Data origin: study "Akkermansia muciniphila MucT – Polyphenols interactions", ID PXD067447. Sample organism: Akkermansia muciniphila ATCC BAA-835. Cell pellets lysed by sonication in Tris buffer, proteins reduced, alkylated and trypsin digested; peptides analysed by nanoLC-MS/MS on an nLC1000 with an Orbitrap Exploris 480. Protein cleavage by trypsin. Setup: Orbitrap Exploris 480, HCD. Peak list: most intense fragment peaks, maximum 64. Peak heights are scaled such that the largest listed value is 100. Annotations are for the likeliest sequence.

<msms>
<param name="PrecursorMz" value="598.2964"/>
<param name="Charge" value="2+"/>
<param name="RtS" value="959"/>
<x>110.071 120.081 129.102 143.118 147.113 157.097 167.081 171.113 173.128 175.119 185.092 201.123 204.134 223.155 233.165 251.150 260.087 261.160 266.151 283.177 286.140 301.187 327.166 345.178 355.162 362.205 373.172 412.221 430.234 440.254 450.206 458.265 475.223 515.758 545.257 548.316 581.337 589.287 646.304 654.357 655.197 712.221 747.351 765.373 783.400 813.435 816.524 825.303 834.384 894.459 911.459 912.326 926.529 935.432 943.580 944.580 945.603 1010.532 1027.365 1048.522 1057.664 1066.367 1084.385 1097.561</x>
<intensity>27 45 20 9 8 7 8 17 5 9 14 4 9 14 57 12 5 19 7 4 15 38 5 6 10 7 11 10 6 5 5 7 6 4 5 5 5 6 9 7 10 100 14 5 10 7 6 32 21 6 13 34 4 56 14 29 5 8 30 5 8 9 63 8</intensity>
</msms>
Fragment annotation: 147.113: y1 +K, 204.134: y2 +G, 301.187: y3 +P, 430.234: y4 +E, 545.257: y5 +D, 646.304: y6 +T, 747.351: y7 +T, 834.384: y8 +S, 935.432: y9 +T, 1048.522: y10 +L, 261.160: b2 +FL, 362.205: b3 +T, 129.102: y1-H2O, 283.177: y3-H2O, 412.221: y4-H2O, 515.758: y10-H2O^2, 233.165: a2, 589.287: p-H2O^2, 120.081: imm F
Peptide: FLTSTTDEPGK
P(correct): 0.99
Mods: none
Formula: C52H82N12O20
Share of listed intensity explained: 35%
Source protein: Nucleotidyl transferase domain-containing protein (Amuc_0031, B2UL89)
Taxon: Akkermansia muciniphila
Measured neutral mass: 1194.578 Da
Stretches of unproven order: none